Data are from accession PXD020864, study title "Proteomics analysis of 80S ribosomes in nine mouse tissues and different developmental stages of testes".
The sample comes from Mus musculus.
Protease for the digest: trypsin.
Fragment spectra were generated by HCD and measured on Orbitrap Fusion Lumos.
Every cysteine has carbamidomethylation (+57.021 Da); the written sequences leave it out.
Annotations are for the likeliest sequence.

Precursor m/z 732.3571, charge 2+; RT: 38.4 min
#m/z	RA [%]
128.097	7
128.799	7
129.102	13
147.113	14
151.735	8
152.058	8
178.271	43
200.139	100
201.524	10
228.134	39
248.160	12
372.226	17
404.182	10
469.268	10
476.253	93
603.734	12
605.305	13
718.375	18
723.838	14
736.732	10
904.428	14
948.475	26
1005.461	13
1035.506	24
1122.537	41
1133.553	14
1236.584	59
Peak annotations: y1 = 147.113, y2 = 248.160, y4 = 476.253, y5 = 605.305, y6 = 718.375, y8 = 948.475, y9 = 1035.506, y10 = 1122.537, y11 = 1236.584, b2 = 228.134, y1-H2O = 129.102, a2 = 200.139, precursor-NH3++ = 723.838
Candidate sequences:
1. NLNSSTELEPMTK | 0.99
Modified residues: none | Theoretical neutral mass: 1462.6974 Da | Intensity explained: 72% | Protein's organism: Mus musculus | Neutral mass: 1462.700 Da